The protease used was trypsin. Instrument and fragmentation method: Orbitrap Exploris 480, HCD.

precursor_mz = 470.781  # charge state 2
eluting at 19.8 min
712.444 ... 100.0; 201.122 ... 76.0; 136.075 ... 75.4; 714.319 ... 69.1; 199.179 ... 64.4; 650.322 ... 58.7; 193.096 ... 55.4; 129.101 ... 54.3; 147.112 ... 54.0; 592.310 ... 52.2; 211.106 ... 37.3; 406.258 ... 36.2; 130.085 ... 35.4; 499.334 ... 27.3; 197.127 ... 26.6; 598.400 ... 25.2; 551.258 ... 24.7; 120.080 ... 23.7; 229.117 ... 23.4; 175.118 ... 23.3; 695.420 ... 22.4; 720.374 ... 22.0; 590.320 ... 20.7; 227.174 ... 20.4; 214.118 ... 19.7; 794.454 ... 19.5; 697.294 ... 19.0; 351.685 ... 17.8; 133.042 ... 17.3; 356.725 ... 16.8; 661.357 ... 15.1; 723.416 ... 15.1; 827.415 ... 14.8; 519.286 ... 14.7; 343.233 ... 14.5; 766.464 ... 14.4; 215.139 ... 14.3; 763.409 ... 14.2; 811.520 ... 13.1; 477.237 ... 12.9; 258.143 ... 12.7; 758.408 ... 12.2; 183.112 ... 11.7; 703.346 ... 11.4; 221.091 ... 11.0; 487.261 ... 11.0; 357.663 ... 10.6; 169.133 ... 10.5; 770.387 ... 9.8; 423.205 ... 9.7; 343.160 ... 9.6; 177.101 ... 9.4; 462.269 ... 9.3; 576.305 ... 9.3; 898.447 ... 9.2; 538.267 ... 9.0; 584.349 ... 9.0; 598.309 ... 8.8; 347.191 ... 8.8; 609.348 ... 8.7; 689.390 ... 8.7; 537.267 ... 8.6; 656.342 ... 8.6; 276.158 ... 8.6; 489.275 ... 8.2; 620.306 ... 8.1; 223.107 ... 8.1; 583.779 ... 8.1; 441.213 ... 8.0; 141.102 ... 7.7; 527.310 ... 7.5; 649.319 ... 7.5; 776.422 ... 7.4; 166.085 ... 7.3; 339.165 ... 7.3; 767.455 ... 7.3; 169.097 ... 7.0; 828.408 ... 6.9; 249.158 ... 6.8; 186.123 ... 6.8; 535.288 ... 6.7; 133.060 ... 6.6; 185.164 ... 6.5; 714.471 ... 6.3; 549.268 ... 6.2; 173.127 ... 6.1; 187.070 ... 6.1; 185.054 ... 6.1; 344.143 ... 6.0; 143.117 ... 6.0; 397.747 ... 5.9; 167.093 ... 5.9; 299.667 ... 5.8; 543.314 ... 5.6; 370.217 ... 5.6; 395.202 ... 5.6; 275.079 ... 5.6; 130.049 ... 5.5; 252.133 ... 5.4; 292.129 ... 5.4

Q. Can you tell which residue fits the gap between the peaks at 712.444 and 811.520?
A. They sit 99.076 apart, and that matches valine (V) (residue mass 99.068).

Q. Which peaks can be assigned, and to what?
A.
ion	m/z
y1 +K	147.112
y3 +PV	343.233
y4 +R	499.334
y5 +V	598.400
y6 +N	712.444
y6^2+	356.725
y7 +V	811.520
y7^2+	406.258
b1 +[Acetyl]-S	130.049
b2 +V	229.117
b3 +N	343.160
b5^2+ +VR	299.667
b7 +PV	794.454
y1-H2O	129.101
y1-NH3	130.085
y6-NH3	695.420
y7-NH3^2+	397.747
b2-H2O	211.106
a2	201.122
parent-NH3^2+	462.269
internal NVR	370.217

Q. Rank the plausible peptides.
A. [Acetyl]-SVNVRPVK
How sure: 99%